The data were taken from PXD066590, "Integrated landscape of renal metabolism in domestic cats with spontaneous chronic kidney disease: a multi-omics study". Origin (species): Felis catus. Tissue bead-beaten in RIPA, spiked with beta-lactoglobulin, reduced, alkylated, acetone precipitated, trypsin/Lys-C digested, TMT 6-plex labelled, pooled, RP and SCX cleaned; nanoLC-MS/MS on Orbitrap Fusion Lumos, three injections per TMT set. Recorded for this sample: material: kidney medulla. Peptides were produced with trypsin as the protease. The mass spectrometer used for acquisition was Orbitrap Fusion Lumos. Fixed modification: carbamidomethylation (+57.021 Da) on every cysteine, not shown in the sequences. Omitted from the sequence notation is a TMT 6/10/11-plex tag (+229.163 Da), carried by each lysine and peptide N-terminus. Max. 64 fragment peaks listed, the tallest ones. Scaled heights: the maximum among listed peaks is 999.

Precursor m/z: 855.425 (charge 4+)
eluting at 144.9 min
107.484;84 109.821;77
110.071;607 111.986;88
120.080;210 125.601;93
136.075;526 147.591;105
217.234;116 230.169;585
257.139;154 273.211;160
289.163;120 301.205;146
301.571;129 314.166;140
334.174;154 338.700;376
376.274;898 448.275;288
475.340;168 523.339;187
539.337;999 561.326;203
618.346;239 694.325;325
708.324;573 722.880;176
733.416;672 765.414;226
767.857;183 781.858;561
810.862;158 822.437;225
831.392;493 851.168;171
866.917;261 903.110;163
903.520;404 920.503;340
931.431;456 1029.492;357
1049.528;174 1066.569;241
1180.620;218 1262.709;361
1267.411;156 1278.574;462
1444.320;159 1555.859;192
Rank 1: TMVGFGPEDDHFVAELTYNYGIGHYK, confident
Molecular formula: C152[13C]8H230N34[15N]2O45S
Monoisotopic mass: 3417.6746 Da
Explained intensity: 68%
Bond coverage: 16 of 25
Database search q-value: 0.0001
From protein: VOC domain-containing protein (CALB2, A0ABI8ANG1)
Residues: 63-88
Species: Felis catus
Observed mass: 3417.671 Da
Residues whose order the peaks leave open: T1-V3, P7-D10, L16-Y18, N19-Y20, G21-I22
Ion assignments:
  376.274 y1 +K
  539.337 y2 +Y
  338.700 y3^2+ +H
  733.416 y4 +G
  903.520 y6 +GI
  1180.620 y8 +NY
  561.326 b3 +TMV
  618.346 b4 +G
  765.414 b5 +F
  822.437 b6 +G
  1278.574 b10
  708.324 b11^2+ +H
  781.858 b12^2+ +F
  831.392 b13^2+ +V
  866.917 b14^2+ +A
  931.431 b15^2+ +E
  1029.492 b17-H2O^2+
  851.168 parent-NH3^4+
  334.174 int. YGI
  110.071 immonium H
  120.080 immonium F
  136.075 immonium Y
  230.169 cleaved tag